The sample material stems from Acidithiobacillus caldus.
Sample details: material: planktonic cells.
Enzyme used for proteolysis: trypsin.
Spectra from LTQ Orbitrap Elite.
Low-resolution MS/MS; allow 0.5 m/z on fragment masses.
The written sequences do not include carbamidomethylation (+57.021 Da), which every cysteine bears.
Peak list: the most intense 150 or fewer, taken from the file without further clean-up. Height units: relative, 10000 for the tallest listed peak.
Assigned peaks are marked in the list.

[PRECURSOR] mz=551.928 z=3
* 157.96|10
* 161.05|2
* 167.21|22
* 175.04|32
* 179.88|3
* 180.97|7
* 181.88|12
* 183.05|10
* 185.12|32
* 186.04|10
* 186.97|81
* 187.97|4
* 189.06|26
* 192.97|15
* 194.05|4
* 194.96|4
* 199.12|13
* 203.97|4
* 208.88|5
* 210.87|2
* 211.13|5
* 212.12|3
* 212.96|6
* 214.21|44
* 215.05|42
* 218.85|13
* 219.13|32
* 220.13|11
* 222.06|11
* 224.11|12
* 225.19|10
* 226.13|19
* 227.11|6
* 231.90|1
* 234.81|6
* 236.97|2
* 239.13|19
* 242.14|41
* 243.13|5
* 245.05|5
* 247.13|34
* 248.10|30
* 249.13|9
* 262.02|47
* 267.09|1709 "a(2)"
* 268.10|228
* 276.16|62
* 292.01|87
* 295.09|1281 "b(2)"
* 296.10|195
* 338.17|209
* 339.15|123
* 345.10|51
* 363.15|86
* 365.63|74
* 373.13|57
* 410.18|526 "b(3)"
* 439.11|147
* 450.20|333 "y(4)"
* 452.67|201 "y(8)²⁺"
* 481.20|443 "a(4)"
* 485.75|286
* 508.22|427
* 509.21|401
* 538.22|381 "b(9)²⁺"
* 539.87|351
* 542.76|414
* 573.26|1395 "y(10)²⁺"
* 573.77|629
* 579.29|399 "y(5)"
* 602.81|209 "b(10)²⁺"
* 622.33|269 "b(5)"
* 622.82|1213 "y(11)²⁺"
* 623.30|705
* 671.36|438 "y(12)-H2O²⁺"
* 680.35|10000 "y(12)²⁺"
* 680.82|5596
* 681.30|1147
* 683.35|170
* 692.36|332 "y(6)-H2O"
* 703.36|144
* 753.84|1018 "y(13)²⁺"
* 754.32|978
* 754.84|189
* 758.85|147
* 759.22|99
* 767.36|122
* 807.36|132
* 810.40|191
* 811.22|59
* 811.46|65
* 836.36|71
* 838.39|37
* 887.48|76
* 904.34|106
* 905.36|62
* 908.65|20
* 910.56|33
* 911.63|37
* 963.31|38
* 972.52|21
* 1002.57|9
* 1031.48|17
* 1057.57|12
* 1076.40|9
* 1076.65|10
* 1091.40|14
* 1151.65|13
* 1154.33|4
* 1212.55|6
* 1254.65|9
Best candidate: FFDVLQHGMESTSR, 99%
Mods: none; Theoretical neutral mass: 1652.7617 Da; Bond coverage: 8 of 13; Source protein: Protein HflC (BAE27_14620, A0A1E7YJD1); Observed mass: 1652.762 Da; Order taken from the database: H7-M9, S11-R14